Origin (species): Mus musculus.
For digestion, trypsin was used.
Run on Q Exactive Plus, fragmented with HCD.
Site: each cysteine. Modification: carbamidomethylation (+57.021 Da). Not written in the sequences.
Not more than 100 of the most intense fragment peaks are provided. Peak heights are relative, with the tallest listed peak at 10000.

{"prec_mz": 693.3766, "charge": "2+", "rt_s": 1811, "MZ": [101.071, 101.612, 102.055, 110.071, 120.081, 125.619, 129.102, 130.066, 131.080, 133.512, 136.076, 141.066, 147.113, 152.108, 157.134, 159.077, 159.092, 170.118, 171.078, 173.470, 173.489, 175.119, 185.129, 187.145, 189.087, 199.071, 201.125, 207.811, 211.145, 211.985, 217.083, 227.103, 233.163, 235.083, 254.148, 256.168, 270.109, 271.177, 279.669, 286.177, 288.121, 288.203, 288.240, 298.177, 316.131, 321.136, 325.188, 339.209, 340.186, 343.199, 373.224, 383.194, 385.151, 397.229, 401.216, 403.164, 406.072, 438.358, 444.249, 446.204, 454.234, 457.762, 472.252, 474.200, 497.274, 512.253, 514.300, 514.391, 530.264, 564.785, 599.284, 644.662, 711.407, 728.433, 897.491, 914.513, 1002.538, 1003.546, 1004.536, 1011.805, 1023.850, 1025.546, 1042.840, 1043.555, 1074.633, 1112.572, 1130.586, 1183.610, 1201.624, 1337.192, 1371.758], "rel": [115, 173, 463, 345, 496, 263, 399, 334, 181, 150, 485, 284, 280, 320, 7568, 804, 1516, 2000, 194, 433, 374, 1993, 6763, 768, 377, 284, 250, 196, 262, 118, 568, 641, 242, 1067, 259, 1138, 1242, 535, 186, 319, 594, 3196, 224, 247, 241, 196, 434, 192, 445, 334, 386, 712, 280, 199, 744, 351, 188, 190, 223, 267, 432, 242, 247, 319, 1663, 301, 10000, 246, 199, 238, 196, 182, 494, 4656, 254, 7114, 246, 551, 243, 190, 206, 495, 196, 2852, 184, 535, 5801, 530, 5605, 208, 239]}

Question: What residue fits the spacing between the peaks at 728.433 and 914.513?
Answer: Spacing 186.080 -> tryptophan (W), residue mass 186.079.

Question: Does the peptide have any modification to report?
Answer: Yep: hydroxyisobutyrylation on K7.

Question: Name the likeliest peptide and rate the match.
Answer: ALASEWK[+86.0368]PEIR - 90%

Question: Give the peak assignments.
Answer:
ion	m/z
y4	514.300
a2	157.134
y6	914.513
b2	185.129
y8	1130.586
y9	1201.624
y5	728.433
y2	288.203
y7	1043.555
y1	175.119
y4-NH3	497.274
imm. W	159.092
int. ASE-H2O	270.109
b3	256.168
int. AS	159.077
int. PE	227.103
int. ASE	288.121
int. SE	217.083
y2-NH3	271.177
y8-H2O	1112.572
y9-H2O	1183.610
y7-H2O	1025.546
y5-NH3	711.407
imm. E	102.055
int. PEI	340.186
b4-H2O	325.188
b5-H2O	454.234
int. SE-CO	189.087
int. SEW	403.164
b4	343.199
int. ASEW	474.200
int. EWK[+86.0368]-H2O	512.253
int. SE-H2O	199.071
int. AS-H2O	141.066
int. SEW-H2O	385.151
y6-NH3	897.491
y6++	457.762
int. EW	316.131
int. EWK[+86.0368]	530.264
int. AS-CO	131.080

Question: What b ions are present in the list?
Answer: b2, b3 and b4.